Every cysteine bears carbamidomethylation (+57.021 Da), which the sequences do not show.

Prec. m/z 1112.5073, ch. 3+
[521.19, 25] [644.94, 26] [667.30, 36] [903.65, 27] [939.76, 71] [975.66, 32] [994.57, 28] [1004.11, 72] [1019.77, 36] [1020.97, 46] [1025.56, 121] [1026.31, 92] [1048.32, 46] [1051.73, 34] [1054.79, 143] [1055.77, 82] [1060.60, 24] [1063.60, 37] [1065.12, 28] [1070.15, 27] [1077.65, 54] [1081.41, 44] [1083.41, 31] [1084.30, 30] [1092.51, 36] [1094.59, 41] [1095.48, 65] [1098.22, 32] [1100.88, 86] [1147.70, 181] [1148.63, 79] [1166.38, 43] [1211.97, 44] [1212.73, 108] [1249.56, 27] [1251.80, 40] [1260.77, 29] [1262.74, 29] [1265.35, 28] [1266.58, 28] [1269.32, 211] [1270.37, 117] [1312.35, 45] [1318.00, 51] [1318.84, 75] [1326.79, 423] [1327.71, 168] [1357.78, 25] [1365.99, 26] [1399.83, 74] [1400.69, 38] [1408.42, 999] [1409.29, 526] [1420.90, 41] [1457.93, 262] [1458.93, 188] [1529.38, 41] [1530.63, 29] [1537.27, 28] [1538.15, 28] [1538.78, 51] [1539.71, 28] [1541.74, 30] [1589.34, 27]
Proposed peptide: FNCVYDNEWTEAFEELQGTGEKDEAILK
Confidence in the match: very strong
Modifications: only the fixed ones
Molecular formula: C147H215N35O52S
Cleavages seen: 8 of 27
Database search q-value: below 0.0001
Source protein: Mitochondria-eating protein C-terminal domain-containing protein (CGI_10004755, K1Q6Y3)
Protein positions: 439-466
Protein's organism: Magallana gigas
Residues the ladder does not order: F1-C3, N7-E8, E11-I26, L27-K28
Marked peaks: b4 521.19; b5-NH3 667.30; y18^2 1004.11; y26^3 or b8-NH3 1025.56; y19^2 1054.79; y20^2 1147.70; y22^2 1269.32; y23^2 1326.79; y24^2 1408.42; y25^2 1457.93; b26^2 1538.78

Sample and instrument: Source species: Magallana gigas. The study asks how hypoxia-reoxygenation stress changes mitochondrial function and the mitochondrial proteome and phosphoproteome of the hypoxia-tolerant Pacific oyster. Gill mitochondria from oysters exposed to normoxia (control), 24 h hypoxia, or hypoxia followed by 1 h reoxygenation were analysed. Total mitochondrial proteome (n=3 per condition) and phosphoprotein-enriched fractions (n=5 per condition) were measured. Sample conditions: material: gill mitochondria; extract: phosphoprotein-enriched mitochondrial proteins. Enzyme used for proteolysis: trypsin. Fragments were measured at unit resolution, so match them within 0.5 m/z.